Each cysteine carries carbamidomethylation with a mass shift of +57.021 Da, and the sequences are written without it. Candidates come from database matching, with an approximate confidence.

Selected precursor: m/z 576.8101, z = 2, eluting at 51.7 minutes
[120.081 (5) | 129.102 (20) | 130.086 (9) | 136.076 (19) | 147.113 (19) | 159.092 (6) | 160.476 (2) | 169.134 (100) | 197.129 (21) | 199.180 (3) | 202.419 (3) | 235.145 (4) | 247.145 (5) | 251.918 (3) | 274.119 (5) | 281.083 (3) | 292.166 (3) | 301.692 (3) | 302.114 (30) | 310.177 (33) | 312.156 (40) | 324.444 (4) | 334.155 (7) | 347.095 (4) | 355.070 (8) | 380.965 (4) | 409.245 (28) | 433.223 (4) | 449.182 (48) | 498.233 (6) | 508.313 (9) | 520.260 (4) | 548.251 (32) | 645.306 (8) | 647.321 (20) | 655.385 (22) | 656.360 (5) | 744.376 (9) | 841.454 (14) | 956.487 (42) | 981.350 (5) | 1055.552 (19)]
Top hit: PVDWFVVYK (very high, 99%)
PTMs: none; Molecular formula: C59H81N11O13; Calculated mass: 1151.6015 Da; Explained intensity: 88%; Protein's organism: Homo sapiens; Precursor neutral mass: 1151.606 Da
What each peak is: {"y1 +K": 147.113, "y2 +Y": 310.177, "y3 +V": 409.245, "y4 +V": 508.313, "y5 +F": 655.385, "y6 +W": 841.454, "y7 +D": 956.487, "y8 +V": 1055.552, "b2 +PV": 197.129, "b3 +D": 312.156, "b4 +W": 498.233, "b5 +F": 645.306, "b6 +V": 744.376, "y1-H2O": 129.102, "y1-NH3": 130.086, "y2-H2O": 292.166, "a2": 169.134, "internal FV": 247.145, "internal DW-CO": 274.119, "internal DW": 302.114, "internal WF": 334.155, "internal WFV": 433.223, "internal DWF": 449.182, "internal VDWF": 548.251, "F immonium": 120.081, "Y immonium": 136.076, "W immonium": 159.092}

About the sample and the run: The specimen is from Homo sapiens. Fragmentation technique: HCD.